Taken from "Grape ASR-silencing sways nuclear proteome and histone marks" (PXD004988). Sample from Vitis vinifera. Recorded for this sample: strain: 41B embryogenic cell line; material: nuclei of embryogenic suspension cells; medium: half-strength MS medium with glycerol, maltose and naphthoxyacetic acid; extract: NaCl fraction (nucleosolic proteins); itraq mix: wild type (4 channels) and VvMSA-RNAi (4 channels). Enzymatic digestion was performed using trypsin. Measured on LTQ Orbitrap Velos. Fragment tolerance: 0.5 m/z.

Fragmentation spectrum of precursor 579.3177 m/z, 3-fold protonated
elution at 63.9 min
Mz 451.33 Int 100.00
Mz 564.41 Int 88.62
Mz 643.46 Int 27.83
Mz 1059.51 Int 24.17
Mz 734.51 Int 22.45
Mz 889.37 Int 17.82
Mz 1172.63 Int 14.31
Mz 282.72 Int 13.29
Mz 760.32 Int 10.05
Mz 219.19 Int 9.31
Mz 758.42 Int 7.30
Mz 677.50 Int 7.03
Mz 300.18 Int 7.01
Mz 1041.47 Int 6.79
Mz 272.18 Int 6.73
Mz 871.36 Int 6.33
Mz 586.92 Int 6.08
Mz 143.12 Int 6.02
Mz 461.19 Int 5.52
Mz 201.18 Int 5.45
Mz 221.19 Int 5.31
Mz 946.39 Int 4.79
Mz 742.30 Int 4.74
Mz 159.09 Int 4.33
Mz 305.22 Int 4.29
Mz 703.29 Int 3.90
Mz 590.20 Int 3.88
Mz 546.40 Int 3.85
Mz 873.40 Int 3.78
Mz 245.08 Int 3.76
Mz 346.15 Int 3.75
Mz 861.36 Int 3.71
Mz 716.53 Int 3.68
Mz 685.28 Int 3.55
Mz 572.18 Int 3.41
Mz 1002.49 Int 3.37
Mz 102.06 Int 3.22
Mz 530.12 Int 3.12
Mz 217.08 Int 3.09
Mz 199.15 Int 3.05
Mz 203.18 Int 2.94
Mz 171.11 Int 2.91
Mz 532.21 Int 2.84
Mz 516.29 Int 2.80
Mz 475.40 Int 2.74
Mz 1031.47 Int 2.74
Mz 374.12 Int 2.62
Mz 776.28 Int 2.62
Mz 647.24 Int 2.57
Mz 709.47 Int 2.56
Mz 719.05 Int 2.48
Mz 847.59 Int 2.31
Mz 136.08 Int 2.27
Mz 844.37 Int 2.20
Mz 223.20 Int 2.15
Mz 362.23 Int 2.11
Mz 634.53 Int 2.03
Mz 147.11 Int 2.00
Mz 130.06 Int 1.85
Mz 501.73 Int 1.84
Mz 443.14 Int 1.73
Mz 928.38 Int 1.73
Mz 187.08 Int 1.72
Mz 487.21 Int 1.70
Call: IWSEEDELGILK(+304.21)
Posterior probability: 99%
Mods: an iTRAQ 8-plex tag on K12 | Molecular formula: C72[13C]7H126N17[15N]O25 | Error: -2.0 ppm | Bond coverage: 8 of 11 | Order taken from the database: I1-W2, S3-E4, E5-D6
Peak annotations: 451.33 is y1 | 564.41 is y2 | 643.46 is b11(2+) | 1059.51 is b9 | 734.51 is y4 | 889.37 is b7 | 1172.63 is b10 | 282.72 is y2(2+) | 760.32 is b6 | 677.50 is y3 | 300.18 is b2 | 1041.47 is b9-H2O | 272.18 is a2 | 871.36 is b7-H2O | 586.92 is b10(2+) | 742.30 is b6-H2O | 159.09 is immonium W | 716.53 is y4-H2O | 1002.49 is b8 | 516.29 is b4 | 719.05 is y10(2+) | 847.59 is y5